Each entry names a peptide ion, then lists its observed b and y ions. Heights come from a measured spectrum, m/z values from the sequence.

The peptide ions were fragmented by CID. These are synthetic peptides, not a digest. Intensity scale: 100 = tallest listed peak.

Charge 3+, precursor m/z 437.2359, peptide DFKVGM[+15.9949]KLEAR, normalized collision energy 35
175.1190/7 = y1|188.1030/1 = y3++|196.1024/1 = b3++|244.6450/11 = y4++|
246.1561/34 = y2|263.1026/10 = b2|274.1474/1 = b5++|308.6925/4 = y5++|
347.6651/1 = b6++|375.1987/33 = y3|382.2102/5 = y6++|391.1976/4 = b3|
410.7209/68 = y7++|411.7126/19 = b7++|460.2551/100 = y8++|468.2546/10 = b8++|
488.2827/31 = y4|490.2660/11 = b4|524.3026/89 = y9++|532.7759/13 = b9++|
547.2875/2 = b5|597.8368/7 = y10++|616.3777/4 = y5|694.3229/3 = b6|
763.4131/1 = y6|820.4346/1 = y7|822.4178/4 = b7|919.5030/1 = y8|
935.5019/1 = b8|1064.5444/1 = b9

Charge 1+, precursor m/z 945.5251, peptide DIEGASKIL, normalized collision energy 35
358.1609/1 = b3|373.2809/3 = y3|415.1823/2 = b4|460.3130/5 = y4|
486.2195/13 = b5|531.3501/1 = y5|573.2515/15 = b6|588.3715/7 = y6|
701.3464/15 = b7|717.4141/4 = y7|814.4305/100 = b8|830.4982/10 = y8

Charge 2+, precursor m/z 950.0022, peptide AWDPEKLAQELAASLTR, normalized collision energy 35
276.1666/1 = y2|373.1506/3 = b3|389.2507/3 = y3|430.7455/1 = y8++|
456.2347/1 = b8++|470.2034/4 = b4|476.2827/13 = y4|494.7747/1 = y9++|
520.2640/1 = b9++|530.2933/1 = y10++|547.3198/16 = y5|599.2460/3 = b5|
618.3569/22 = y6|650.8828/23 = y12++|676.8459/1 = b12++|712.3644/1 = b13++|
715.4041/4 = y13++|727.3409/2 = b6|731.4410/25 = y7|755.8804/3 = b14++|
812.4225/5 = b15++|821.4440/28 = y15++|840.4250/17 = b7|860.4836/27 = y8|
862.9464/1 = b16++|911.4622/11 = b8|914.4836/4 = y16++|988.5422/43 = y9|
1039.5208/4 = b9|1059.5793/100 = y10|1168.5634/4 = b10|1172.6633/71 = y11|
1281.6473/5 = b11|1300.7583/17 = y12|1352.6844/6 = b12|1423.7216/5 = b13|
1429.8009/3 = y13|1510.7537/2 = b14|1526.8536/13 = y14|1623.8376/1 = b15|
1641.8806/3 = y15|1724.8854/1 = b16

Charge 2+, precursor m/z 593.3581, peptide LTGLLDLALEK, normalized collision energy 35
215.1390/19 = b2|272.1605/8 = b3|276.1554/5 = y2|287.1840/1 = y5++|
385.2445/20 = b4|389.2395/12 = y3|401.2395/1 = y7++|457.7815/3 = y8++|
460.2766/15 = y4|486.2922/6 = y9++|498.3286/22 = b5|536.8160/17 = y10++|
573.3607/20 = y5|613.3555/7 = b6|688.3876/72 = y6|726.4396/8 = b7|
797.4767/13 = b8|801.4716/87 = y7|910.5608/9 = b9|914.5557/10 = y8|
971.5771/100 = y9|1039.6034/8 = b10|1072.6249/8 = y10

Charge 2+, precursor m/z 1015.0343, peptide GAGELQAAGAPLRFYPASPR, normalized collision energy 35
315.1299/1 = b4|359.2037/3 = y3|428.2140/3 = b5|430.2408/1 = y4|
527.2936/22 = y5|556.2725/3 = b6|602.3353/5 = y10++|627.3097/3 = b7|
637.8538/4 = y11++|666.3646/7 = y12++|670.3595/1 = b14++|690.3569/14 = y6|
698.3468/4 = b8|701.8831/7 = y13++|737.4017/12 = y14++|751.8912/1 = b15++|
755.3682/2 = b9|801.4310/5 = y15++|826.4053/5 = b10|835.9361/1 = b17++|
837.4254/20 = y7|857.9730/100 = y16++|879.4521/2 = b18++|922.4943/4 = y17++|
923.4581/1 = b11|927.9785/1 = b19++|951.0051/10 = y18++|986.5236/3 = y19++|
993.5265/5 = y8|1036.5422/1 = b12|1106.6106/1 = y9|1192.6433/10 = b13|
1203.6633/7 = y10|1274.7004/2 = y11|1331.7219/5 = y12|1339.7117/7 = b14|
1402.7590/3 = y13|1473.7961/3 = y14|1502.7750/26 = b15|1599.8278/1 = b16|
1601.8547/1 = y15|1670.8649/7 = b17|1714.9387/1 = y16|1757.8970/11 = b18|
1843.9813/1 = y17|1854.9497/3 = b19|1901.0028/1 = y18

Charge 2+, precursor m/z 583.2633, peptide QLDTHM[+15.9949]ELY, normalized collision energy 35
182.0812/35 = y1|242.1499/4 = b2|295.1652/11 = y2|298.1454/1 = b5++|
354.6547/1 = y5++|357.1768/2 = b3|371.6631/1 = b6++|405.1786/1 = y6++|
424.2078/1 = y3|436.1844/10 = b7++|458.2245/1 = b4|462.6920/2 = y7++|
492.7264/100 = b8++|519.2341/1 = y8++|571.2432/2 = y4|595.2834/1 = b5|
708.3021/4 = y5|742.3188/2 = b6|809.3498/4 = y6|871.3615/11 = b7|
924.3768/13 = y7|984.4455/18 = b8|1037.4608/1 = y8

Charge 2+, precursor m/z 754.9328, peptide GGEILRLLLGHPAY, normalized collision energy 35
244.0928/1 = b3|253.1183/2 = y2|350.1711/44 = y3|357.1768/1 = b4|
370.2267/1 = b7++|385.7134/1 = y7++|426.7687/1 = b8++|442.2554/1 = y8++|
487.2299/3 = y4|511.8215/1 = b10++|520.3060/1 = y9++|544.2514/16 = y5|
576.8480/1 = y10++|626.3621/5 = b6|628.8773/1 = b12++|657.3355/13 = y6|
697.9114/1 = y12++|726.4221/1 = y13++|739.4461/3 = b7|770.4196/3 = y7|
852.5302/26 = b8|883.5036/4 = y8|965.6143/57 = b9|1022.6357/34 = b10|
1039.6047/4 = y9|1152.6888/2 = y10|1159.6946/100 = b11|1256.7473/1 = b12|
1265.7728/1 = y11|1327.7844/1 = b13|1394.8154/1 = y12